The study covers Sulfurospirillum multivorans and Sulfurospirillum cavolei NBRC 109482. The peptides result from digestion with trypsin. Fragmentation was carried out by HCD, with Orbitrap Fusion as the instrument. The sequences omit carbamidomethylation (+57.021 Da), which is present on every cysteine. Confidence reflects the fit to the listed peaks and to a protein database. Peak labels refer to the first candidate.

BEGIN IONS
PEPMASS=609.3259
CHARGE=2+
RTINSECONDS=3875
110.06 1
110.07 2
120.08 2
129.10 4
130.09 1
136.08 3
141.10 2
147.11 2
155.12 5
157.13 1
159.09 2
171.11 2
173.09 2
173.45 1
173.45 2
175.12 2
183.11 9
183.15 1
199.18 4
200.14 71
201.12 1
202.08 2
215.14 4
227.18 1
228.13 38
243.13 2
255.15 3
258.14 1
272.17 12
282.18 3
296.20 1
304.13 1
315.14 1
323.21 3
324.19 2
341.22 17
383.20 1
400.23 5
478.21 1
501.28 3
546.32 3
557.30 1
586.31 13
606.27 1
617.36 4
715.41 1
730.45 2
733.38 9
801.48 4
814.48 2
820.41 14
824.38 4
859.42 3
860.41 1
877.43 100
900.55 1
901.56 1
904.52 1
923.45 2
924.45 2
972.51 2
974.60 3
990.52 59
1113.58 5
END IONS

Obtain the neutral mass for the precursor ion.
1216.637 Da = 2 × (m/z − 1.00728).

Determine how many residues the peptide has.
10 residues long.

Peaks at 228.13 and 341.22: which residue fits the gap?
Observed difference: 113.09. Matching residue: leucine or isoleucine (L/I). Residue mass: 113.08.

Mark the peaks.
y1 +R = 175.12; y2 +P = 272.17; y3 +Q = 400.23; y4 +W = 586.31; y5 +F = 733.38; y6 +S = 820.41; y7 +G = 877.43; y8 +I = 990.52; b2 +NL = 228.13; b3 +I = 341.22; y2-NH3 = 255.15; y3-NH3 = 383.20; y7-H2O = 859.42; y7-NH3 = 860.41; y8-H2O = 972.51; b3-H2O = 323.21; b3-NH3 = 324.19; a2 = 200.14; int(IG) = 171.11; int(LI-CO) = 199.18; int(LI) = 227.18; int(IGS) = 258.14; int(WQ) = 315.14; int(GSFW) = 478.21; imm. F = 120.08; imm. W = 159.09

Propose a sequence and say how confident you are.
NLIGSFWQPR
Confidence in the match: 99%
Probable second peptide in the scan: TPVAPDENVVALASAQLK [z=3] - y1 = 147.11; y5 = 546.32; y6 = 617.36; y7 = 730.45; y8 = 801.48; b8 = 824.38; y9 = 900.55; b9 = 923.45